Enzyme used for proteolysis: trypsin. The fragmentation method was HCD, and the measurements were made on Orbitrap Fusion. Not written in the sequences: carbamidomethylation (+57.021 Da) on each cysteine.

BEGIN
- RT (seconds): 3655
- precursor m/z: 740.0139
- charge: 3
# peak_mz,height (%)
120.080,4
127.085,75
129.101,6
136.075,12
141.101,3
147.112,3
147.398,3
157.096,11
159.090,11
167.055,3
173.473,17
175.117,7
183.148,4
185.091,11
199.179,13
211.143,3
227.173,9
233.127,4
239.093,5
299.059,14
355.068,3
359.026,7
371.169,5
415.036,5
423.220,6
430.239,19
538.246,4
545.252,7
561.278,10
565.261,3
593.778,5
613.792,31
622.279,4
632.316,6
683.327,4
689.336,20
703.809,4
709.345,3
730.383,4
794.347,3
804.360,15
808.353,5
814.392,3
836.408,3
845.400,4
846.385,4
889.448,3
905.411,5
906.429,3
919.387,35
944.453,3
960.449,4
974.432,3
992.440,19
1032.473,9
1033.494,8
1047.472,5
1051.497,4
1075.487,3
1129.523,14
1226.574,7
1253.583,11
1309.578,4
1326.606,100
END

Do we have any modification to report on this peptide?
Negative.

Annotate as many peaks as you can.
y_1 = 175.117 | y_4 = 430.239 | y_5 = 561.278 | y_6 = 632.316 | y_7 = 689.336 | y_8 = 804.360 | y_9 = 919.387 | y_10 = 1032.473 | y_11 = 1129.523 | y_11 2+ = 565.261 | y_12 = 1226.574 | y_12 2+ = 613.792 | b_2 = 185.091 | b_3 = 371.169 | b_8 = 992.440 | b_9 2+ = 545.252 | b_10 2+ = 593.778 | b_8-H2O = 974.432 | a_2 = 157.096 | int. PI-CO = 183.148 | int. PI = 211.143 | int. PPID = 423.220 | int. PPIDD = 538.246 | imm Y = 136.075 | imm W = 159.090

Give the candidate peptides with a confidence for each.
1. SPWSNKYEPPIDDGAMPSAR, 99%

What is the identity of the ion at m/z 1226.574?
m/z 1226.574 is labelled y_12, which refers to the last 12 residues (PPIDDGAMPSAR), charge 1+.